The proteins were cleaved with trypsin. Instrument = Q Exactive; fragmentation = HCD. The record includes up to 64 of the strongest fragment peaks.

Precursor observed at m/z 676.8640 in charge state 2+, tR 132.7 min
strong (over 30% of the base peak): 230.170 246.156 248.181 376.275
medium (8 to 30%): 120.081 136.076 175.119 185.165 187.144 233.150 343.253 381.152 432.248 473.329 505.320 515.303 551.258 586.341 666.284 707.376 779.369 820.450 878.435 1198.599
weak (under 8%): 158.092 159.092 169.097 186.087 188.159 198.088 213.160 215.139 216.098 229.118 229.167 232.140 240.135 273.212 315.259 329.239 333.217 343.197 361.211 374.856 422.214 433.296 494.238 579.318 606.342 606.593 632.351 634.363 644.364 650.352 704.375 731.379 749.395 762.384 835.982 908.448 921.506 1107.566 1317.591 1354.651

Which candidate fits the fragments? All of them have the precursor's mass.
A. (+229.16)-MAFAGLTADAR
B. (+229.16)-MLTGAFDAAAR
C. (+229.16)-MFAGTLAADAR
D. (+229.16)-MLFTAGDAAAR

A
The matched b and y ions number 9 for A, 4 for B, 6 for C and 4 for D.

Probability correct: 99%
Annotation:
- y1, 175.12
- y2, 246.16
- b1, 361.21
- b2, 432.25
- b3, 579.32
- b4, 650.35
- b5, 707.38
- b7, 921.51
- b9, 1107.57
- y1-NH3, 158.09
- a1, 333.22
- AGLT internal, 343.20
- Imm-F, 120.08
- cleaved tag, 230.17